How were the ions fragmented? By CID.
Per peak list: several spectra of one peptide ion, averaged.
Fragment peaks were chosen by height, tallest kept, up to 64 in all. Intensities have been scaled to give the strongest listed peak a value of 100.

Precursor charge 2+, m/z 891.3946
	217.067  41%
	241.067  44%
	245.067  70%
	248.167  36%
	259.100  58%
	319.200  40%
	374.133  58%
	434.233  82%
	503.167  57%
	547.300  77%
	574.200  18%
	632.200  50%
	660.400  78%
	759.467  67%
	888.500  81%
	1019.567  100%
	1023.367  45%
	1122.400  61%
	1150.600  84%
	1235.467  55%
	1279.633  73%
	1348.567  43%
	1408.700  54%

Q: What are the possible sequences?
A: DEEEEMMEVLLDATK (99%)

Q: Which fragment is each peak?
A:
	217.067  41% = unknown
	241.067  44% = unknown
	245.067  70% = unknown
	248.167  36% = y2
	259.100  58% = unknown
	319.200  40% = y3
	374.133  58% = b3
	434.233  82% = y4
	503.167  57% = b4
	547.300  77% = y5
	574.200  18% = unknown
	632.200  50% = b5
	660.400  78% = y6
	759.467  67% = y7
	888.500  81% = y8
	1019.567  100% = y9
	1023.367  45% = b8
	1122.400  61% = b9
	1150.600  84% = y10
	1235.467  55% = b10
	1279.633  73% = y11
	1348.567  43% = b11
	1408.700  54% = y12